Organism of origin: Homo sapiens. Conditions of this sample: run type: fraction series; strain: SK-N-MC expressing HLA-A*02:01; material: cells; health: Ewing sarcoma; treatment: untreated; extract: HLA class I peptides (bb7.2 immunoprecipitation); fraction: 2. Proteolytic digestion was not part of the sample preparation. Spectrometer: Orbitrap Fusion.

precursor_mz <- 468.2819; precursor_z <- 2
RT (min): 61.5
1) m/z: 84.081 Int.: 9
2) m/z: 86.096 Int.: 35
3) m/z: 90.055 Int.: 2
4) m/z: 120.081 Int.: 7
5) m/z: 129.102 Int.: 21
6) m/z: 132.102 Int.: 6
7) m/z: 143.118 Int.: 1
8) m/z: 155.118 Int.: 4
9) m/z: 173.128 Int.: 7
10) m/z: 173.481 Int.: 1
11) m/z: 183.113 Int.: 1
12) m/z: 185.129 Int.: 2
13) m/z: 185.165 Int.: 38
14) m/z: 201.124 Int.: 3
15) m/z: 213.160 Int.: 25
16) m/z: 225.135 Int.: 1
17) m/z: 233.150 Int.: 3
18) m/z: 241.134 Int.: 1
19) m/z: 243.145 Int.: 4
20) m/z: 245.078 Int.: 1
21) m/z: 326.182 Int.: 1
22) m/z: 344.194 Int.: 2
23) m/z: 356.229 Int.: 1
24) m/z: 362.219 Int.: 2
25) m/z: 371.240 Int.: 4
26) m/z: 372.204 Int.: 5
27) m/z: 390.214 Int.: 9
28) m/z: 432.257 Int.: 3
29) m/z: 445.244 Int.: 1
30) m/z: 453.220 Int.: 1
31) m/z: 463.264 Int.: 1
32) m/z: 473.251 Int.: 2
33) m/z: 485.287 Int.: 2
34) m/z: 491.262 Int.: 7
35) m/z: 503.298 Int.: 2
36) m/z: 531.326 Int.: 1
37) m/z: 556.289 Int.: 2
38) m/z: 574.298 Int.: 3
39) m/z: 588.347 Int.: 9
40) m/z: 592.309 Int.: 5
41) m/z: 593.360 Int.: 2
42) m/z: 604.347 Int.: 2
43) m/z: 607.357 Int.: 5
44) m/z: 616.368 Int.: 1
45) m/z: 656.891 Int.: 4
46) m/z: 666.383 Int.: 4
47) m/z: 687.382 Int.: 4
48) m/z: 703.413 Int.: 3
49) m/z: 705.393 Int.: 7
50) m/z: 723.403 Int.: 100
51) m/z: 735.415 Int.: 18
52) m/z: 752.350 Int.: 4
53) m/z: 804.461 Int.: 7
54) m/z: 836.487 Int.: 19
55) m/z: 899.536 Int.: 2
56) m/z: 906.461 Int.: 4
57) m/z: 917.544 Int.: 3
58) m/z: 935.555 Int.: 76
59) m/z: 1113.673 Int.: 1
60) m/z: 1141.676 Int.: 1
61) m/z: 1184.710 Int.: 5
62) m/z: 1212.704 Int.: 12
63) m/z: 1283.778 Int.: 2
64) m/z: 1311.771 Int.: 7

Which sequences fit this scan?
VLGGKFTTL (0.99)

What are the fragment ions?
723.403 (y7) | 935.555 (prec) | 185.165 (a2) | 86.096 (immonium L/I) | 213.160 (b2) | 836.487 (y8) | 390.214 (int GGKF) | 84.081 (immonium K-NH3) | 120.081 (immonium F) | 804.461 (b8) | 705.393 (y7-H2O) | 132.102 (y1) | 666.383 (y6) | 243.145 (int GGK) | 233.150 (y2) | 703.413 (b7) | 356.229 (int LGGK)

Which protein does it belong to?
Zinc finger protein ZPR1 (ZPR1, O75312), residues 346 to 354.

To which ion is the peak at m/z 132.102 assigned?
m/z 132.102 is y1: the last residue (L), charge 1+.